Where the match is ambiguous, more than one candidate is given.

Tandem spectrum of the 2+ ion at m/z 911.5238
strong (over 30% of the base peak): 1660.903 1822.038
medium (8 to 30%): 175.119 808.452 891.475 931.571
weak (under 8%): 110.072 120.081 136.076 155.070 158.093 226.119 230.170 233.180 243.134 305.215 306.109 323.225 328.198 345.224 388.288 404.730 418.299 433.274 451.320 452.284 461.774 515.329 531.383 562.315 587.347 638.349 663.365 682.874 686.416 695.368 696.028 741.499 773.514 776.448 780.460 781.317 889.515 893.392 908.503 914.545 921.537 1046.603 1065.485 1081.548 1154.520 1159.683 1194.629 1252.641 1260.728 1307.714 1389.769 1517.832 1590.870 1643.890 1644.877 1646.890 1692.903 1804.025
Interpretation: [TMTpro]-QETIDW[Trp->Kynurenin]LLGLAVR
P(correct): 0.90
Calculated monoisotopic mass: 1821.0321 Da
Mass error: +0.5 ppm
Bonds covered: 10 of 12
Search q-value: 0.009
Source protein: RNA transcription, translation and transport factor protein (RTRAF, A0A9F2WEH4)
Observed mass: 1821.033 Da
Stretches of unproven order: G9-L10, A11-V12
Peak assignments: 1822.038 (p); 931.571 (y8); 175.119 (y1); 891.475 (b5); 1260.728 (y11); 914.545 (y8-NH3); 305.215 (tag ion); 1389.769 (y12); 562.315 (b2); 433.274 (b1); 663.365 (b3); 1194.629 (b7); 776.448 (b4); 1046.603 (y9); 1081.548 (b6); 1159.683 (y10); 345.224 (y3); 741.499 (y7); 158.093 (y1-NH3); 1307.714 (b8); 515.329 (y5); 328.198 (y3-NH3)

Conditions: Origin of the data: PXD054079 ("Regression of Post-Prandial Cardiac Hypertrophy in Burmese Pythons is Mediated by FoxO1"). Sample: Python bivittatus. Sample details: material: heart ventricle tissue; mixed: pooled feeding timepoints (TMT multiplex). The protease used was trypsin. The data come from Q Exactive HF-X. Fragment m/z values are singly charged equivalents where a charge could be assigned, and as recorded otherwise.